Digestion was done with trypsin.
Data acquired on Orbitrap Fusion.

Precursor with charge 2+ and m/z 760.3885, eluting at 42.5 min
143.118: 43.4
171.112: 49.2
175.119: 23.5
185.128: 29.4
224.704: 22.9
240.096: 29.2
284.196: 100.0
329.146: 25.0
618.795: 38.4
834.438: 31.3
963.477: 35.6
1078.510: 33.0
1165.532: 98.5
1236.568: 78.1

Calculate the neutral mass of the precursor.
In daltons, 1518.762, from (m/z − 1.00728) × 2.

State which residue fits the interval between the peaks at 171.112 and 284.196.
A residue mass of 113.084, that of leucine or isoleucine (L/I), matches the observed gap of 113.084.

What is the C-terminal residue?
Arginine, R.

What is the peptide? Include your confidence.
- GILASDESNATTGKR (0.99)

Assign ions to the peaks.
- 143.118: a(2)
- 171.112: b(2)
- 175.119: y(1)
- 185.128: int LA
- 284.196: b(3)
- 618.795: y(12)++
- 834.438: y(8)
- 963.477: y(9)
- 1078.510: y(10)
- 1165.532: y(11)
- 1236.568: y(12)

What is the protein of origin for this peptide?
Fructose-bisphosphate aldolase (CHLRE_01g006950v5, A8JCY4), residues 54 to 68.